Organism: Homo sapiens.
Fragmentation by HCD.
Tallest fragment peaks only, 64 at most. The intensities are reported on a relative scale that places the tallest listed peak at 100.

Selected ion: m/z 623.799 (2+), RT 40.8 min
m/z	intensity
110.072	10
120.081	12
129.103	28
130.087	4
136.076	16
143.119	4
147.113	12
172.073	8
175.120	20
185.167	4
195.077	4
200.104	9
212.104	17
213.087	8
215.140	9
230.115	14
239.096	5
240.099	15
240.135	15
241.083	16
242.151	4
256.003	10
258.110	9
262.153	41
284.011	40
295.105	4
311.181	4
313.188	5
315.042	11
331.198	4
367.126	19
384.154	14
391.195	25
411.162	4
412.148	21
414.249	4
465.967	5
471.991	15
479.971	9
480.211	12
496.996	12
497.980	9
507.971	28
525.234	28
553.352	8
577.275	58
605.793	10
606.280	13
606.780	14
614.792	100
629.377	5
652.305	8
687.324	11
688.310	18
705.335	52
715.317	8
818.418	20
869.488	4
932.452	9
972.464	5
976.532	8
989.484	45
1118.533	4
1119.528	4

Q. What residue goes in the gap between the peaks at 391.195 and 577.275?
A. The separation is 186.080, consistent with tryptophan (W) at residue mass 186.079.

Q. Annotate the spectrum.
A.
  175.120 y1 +R
  262.153 y2 +S
  391.195 y3 +E
  577.275 y4 +W
  705.335 y5 +Q
  818.418 y6 +I
  989.484 y8 +GN
  1118.533 y9 +E
  258.110 b2 +QE
  687.324 y5-H2O
  688.310 y5-NH3
  972.464 y8-NH3
  240.099 b2-H2O
  241.083 b2-NH3
  411.162 b4-H2O
  412.148 b4-NH3
  525.234 b5-NH3
  652.305 b6-H2O
  230.115 a2
  614.792 prec-H2O 2+
  172.073 int(GN)
  242.151 int(IQ)
  1119.528 y9 13C

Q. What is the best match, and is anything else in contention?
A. QEGNIQWESR (99%)

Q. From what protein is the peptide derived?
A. F-box only protein 42 (FBXO42, Q6P3S6), residues 98 to 107.

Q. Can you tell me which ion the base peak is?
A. The signal at m/z 614.792 is annotated prec-H2O 2+: the whole peptide after loss of water.